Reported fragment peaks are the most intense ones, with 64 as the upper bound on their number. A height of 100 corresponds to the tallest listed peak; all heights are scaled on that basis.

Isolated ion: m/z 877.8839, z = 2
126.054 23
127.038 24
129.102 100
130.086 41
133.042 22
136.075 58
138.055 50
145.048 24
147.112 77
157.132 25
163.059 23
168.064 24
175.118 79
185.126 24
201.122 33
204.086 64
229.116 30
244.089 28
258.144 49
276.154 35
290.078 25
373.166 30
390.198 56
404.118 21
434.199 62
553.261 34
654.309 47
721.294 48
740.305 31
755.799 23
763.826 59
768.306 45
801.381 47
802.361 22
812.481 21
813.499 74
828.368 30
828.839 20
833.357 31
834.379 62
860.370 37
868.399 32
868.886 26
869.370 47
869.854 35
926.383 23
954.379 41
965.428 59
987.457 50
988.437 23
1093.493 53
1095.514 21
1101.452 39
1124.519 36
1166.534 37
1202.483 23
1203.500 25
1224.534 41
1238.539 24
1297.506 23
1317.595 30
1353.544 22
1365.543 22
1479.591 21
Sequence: VEC(cam)QNHWFTYNEK [99%]
Theoretical neutral mass: 1753.7519 Da | Bonds covered: 10 of 12 | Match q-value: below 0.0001 | Protein's organism: Nasonia vitripennis
Matched peaks: 129.10 [y1-18], 147.11 [y1], 763.83 [y11^2], 136.08 [Imm-Y], 390.20 [y3], 987.46 [y7], 258.14 [y2-18], 801.38 [y6], 654.31 [y5], 869.37 [precursor-17^2], 768.31 [b6], 954.38 [b7], 130.09 [y1-17], 1101.45 [b8], 1124.52 [y8], 276.15 [y2], 553.26 [y4], 201.12 [a2], 740.31 [b11^2], 229.12 [b2], 373.17 [y3-17], 244.09 [internal NE], 868.89 [precursor-18^2], 290.08 [internal EC(cam)], 1238.54 [y9], 926.38 [a7], 1202.48 [b9], 133.04 [Imm-C(cam)], 1365.54 [b10], 1479.59 [b11]

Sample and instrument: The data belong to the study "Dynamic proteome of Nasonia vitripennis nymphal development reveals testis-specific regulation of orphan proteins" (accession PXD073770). The sample comes from Nasonia vitripennis. Digestion of the proteins employed trypsin. Which instrument? Q Exactive HF.